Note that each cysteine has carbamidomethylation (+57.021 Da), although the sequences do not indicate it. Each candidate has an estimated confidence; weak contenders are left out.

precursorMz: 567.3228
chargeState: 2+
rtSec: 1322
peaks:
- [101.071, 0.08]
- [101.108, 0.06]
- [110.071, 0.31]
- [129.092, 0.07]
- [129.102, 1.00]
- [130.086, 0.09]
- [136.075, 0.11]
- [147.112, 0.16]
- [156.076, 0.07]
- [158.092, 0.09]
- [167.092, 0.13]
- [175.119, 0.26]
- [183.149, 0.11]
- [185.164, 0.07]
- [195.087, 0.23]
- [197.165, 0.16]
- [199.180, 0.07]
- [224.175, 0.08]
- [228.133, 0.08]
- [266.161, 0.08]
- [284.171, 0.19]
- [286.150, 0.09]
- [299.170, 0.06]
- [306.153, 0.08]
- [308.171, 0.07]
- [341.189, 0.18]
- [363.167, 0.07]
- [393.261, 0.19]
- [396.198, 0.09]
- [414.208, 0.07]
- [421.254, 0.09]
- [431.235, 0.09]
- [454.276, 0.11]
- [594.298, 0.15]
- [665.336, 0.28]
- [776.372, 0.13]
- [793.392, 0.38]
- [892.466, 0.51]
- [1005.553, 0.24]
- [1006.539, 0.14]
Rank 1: KLVQAYQQR
Confidence: 99%
Modifications: none; Theoretical neutral mass: 1132.6353 Da; Precursor mass error: -3.7 ppm; Cleavages seen: 7 of 8; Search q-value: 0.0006; Observed mass: 1132.631 Da
Peaks accounted for:
175.119 → y1+
431.235 → y3+
594.298 → y4+
665.336 → y5+
793.392 → y6+
892.466 → y7+
1005.553 → y8+
158.092 → y1-NH3+
286.150 → y2-NH3+
414.208 → y3-NH3+
776.372 → y6-NH3+
224.175 → b2-H2O+
101.108 → a1+
299.170 → int. VQA
363.167 → int. QAY
101.071 → immonium Q
136.075 → immonium Y

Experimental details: The sample was taken from Drosophila melanogaster. Experimental condition: extract: affinity pull-down. Digestion enzyme: trypsin. The spectra come from Q Exactive, and fragmentation was by HCD.